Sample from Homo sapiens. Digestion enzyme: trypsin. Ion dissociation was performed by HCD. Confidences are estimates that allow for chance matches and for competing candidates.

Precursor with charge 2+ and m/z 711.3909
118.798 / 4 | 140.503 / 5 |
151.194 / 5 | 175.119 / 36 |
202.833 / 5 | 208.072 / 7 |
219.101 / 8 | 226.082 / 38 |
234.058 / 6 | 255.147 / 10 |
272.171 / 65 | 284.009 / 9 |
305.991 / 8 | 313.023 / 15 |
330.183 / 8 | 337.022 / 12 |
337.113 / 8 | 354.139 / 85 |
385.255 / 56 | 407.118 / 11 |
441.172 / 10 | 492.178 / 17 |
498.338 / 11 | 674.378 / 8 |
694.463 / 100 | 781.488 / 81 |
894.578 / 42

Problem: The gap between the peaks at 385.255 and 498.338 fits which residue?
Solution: The distance between the peaks is 113.083, which fits the residue mass of leucine or isoleucine (L/I), 113.084.

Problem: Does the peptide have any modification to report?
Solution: Modified: yes (cyclisation to pyroglutamate on the N-terminus).

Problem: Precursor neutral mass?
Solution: 1420.767 Da, calculated as (m/z − 1.00728) × 2.

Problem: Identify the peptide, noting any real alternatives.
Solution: [Gln->pyro-Glu]-QNQSSLSPVLLPR
Assignment confidence: confident, 99%

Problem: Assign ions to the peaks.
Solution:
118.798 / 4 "unassigned" | 140.503 / 5 "unassigned" |
151.194 / 5 "unassigned" | 175.119 / 36 "y1" |
202.833 / 5 "unassigned" | 208.072 / 7 "b2-H2O" |
219.101 / 8 "unassigned" | 226.082 / 38 "b2" |
234.058 / 6 "unassigned" | 255.147 / 10 "y2-NH3" |
272.171 / 65 "y2" | 284.009 / 9 "unassigned" |
305.991 / 8 "unassigned" | 313.023 / 15 "unassigned" |
330.183 / 8 "unassigned" | 337.022 / 12 "unassigned" |
337.113 / 8 "b3-NH3" | 354.139 / 85 "b3" |
385.255 / 56 "y3" | 407.118 / 11 "unassigned" |
441.172 / 10 "b4" | 492.178 / 17 "unassigned" |
498.338 / 11 "y4" | 674.378 / 8 "unassigned" |
694.463 / 100 "y6" | 781.488 / 81 "y7" |
894.578 / 42 "y8"

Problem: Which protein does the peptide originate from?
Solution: Cerberus (CER1, O95813), residues 25 to 37.

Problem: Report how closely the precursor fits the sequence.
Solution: The error is -0.1 ppm, given a calculated m/z of 711.3910.

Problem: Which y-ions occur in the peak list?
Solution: y1, y2, y3, y4, y6, y7 and y8.